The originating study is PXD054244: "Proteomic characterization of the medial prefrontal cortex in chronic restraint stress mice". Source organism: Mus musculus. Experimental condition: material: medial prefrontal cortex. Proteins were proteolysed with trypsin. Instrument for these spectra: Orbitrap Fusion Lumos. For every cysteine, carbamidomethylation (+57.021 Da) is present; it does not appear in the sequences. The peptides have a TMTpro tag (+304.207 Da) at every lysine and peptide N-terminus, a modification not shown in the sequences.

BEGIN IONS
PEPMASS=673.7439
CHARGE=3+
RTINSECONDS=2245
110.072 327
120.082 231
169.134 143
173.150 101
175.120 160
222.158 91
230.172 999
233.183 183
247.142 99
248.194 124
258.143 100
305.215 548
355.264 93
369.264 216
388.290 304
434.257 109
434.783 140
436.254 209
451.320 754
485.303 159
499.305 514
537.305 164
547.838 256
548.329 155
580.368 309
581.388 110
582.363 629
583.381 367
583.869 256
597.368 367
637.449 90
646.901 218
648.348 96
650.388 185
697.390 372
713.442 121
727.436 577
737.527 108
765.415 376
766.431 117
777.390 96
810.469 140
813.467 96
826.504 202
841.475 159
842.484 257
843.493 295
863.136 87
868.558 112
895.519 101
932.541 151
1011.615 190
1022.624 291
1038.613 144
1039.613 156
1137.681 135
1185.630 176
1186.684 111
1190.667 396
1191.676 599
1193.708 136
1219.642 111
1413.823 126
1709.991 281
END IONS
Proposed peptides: {"KMEPVVFEK": "high, 99%"}
Chemical formula: C75[13C]21H158N14[15N]6O23S | Intensity explained: 32% | Bond coverage: 8 of 8 | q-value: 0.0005 | Protein's organism: Mus musculus | Neutral mass: 2018.210 Da
What each peak is: 120.082 [Imm-F], 305.215 [tag ion], 369.264 [b1²⁺], 434.783 [b2²⁺], 451.320 [y1], 499.305 [b3²⁺], 547.838 [b4²⁺], 580.368 [y2], 597.368 [b5²⁺], 646.901 [b6²⁺], 727.436 [y3], 737.527 [b1], 826.504 [y4], 868.558 [b2], 1022.624 [y6]